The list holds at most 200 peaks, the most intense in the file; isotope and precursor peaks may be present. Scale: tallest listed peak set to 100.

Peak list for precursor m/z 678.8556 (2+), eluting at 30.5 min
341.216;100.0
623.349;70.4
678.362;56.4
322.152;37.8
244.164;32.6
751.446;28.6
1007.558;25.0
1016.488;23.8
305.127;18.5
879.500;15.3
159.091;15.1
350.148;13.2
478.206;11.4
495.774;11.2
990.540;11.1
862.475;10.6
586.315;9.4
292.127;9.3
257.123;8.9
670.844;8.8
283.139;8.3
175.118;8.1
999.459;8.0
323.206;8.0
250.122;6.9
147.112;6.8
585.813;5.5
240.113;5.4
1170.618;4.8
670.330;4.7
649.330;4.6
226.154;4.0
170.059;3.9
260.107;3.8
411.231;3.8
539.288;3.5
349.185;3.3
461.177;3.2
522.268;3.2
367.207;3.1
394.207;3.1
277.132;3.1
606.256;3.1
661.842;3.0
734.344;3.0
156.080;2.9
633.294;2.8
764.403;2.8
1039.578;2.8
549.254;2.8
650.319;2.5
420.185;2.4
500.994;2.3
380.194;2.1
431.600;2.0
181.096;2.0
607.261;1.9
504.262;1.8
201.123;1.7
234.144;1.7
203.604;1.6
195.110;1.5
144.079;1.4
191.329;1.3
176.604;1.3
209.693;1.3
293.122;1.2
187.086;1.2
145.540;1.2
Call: WYQQKPGQPPK (99%)
Mods: none; Chemical formula: C64H93N17O16; Cleavages seen: 8 of 10; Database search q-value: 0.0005; Neutral mass: 1355.697 Da; Cleavage: one end was not made by the enzyme
Matched peaks: y(1) 147.112; Imm-W 159.091; int. PP 195.110; y(2)-H2O 226.154; y(2) 244.164; int. QQ 257.123; int. PGQ 283.139; int. YQ 292.127; a(2) 322.152; y(3)-H2O 323.206; y(3) 341.216; b(2) 350.148; int. PGQP 380.194; int. QKPG 411.231; int. YQQ 420.185; b(3)-NH3 461.177; b(3) 478.206; y(9)-NH3++ 495.774; y(10)++ 585.813; y(6) 623.349; y(7) 751.446; y(8)-NH3 862.475; y(8) 879.500; y(9)-NH3 990.540; b(8)-NH3 999.459; y(9) 1007.558; b(8) 1016.488; y(10) 1170.618

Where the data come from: Species: Arabidopsis thaliana. Proteolysis was carried out with trypsin.